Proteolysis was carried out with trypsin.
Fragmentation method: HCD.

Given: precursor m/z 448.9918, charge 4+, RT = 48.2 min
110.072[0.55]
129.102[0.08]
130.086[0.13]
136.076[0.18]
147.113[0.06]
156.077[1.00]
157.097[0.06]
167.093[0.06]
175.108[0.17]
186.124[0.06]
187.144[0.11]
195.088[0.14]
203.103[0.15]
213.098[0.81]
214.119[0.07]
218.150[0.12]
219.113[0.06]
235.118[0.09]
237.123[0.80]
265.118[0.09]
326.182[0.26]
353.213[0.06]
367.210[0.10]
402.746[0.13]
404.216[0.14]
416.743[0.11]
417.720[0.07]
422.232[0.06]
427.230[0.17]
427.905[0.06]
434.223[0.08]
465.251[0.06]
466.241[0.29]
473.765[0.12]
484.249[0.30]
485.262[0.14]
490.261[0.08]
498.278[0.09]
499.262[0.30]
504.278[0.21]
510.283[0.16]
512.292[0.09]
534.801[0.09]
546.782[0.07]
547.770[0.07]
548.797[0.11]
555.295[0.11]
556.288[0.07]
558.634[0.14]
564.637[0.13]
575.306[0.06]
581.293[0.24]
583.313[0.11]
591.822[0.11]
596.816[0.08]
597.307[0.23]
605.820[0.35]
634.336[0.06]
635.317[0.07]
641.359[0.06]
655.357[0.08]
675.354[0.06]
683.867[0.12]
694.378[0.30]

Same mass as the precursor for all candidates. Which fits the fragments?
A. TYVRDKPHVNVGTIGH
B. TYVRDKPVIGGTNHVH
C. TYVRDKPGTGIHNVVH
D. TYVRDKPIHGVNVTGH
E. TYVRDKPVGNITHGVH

A. Matched b and y ions by option: 16 for A, 7 for B, 5 for C, 6 for D and 6 for E.

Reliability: very strong, 99%
Fragment ions: 110.07 [imm H]; 129.10 [internal-VG-CO]; 136.08 [imm Y]; 156.08 [y1]; 157.10 [internal-VG]; 195.09 [y2-H2O]; 213.10 [y2]; 214.12 [y4²⁺]; 235.12 [internal-PH]; 237.12 [a2]; 265.12 [b2]; 326.18 [y3]; 404.22 [b10³⁺]; 427.23 [y4]; 466.24 [y5-H2O]; 484.25 [y5]; 490.26 [b8-H2O²⁺]; 499.26 [b8²⁺]; 510.28 [y14³⁺]; 548.80 [b9²⁺]; 564.64 [y15³⁺]; 596.82 [b10-H2O²⁺]; 597.31 [b10-NH3²⁺]; 605.82 [b10²⁺]; 635.32 [b5]; 655.36 [b11²⁺]; 675.35 [b12-NH3²⁺]; 683.87 [b12²⁺]